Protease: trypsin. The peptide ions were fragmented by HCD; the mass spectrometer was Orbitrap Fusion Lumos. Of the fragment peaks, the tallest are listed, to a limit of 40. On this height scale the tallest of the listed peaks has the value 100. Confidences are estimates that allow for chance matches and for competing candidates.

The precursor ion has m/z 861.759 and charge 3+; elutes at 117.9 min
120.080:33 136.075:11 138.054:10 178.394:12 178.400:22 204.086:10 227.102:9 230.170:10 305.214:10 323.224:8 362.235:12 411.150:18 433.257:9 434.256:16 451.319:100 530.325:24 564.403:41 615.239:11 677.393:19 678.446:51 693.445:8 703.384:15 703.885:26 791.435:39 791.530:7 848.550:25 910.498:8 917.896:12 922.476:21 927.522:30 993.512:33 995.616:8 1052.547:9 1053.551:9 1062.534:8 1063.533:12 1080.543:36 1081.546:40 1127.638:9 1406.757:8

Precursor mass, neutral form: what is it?
Using (m/z − 1.00728) × 3, the mass is 2582.255 Da.

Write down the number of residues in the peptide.
18 residues.

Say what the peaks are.
451.319 is y1 +K[+304.2071], 564.403 is y2 +L, 678.446 is y3 +N, 791.530 is y4 +I, 848.550 is y5 +G, 995.616 is y6 +F, 362.235 is b1 +[+304.2071]-G, 530.325 is b3 +PA, 677.393 is b4 +F, 791.435 is b5 +N, 922.476 is b6 +M, 993.512 is b7 +A, 1080.543 is b8 +S, 703.384 is y10-H3PO4²⁺, 1062.534 is b8-H2O, 1052.547 is a8, 227.102 is internal PE, 120.080 is imm F, 305.214 is whole tag, 1053.551 is a8 isotope, 1081.546 is b8 isotope

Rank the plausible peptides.
[+304.2071]-GPAFNMASPES[+79.9663]DFGINLK[+304.2071]
Certainty: 85%
Close rivals: [+304.2071]-GPAFNMAS[+79.9663]PESDFGINLK[+304.2071] (5%)
The peaks do not settle the modification site.

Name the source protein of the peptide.
Neuroblast differentiation-associated protein AHNAK (AHNAK, Q09666), residues 5545 to 5562.

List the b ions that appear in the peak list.
b1, b3, b4, b5, b6, b7 and b8.

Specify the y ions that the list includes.
y1, y2, y3, y4, y5 and y6.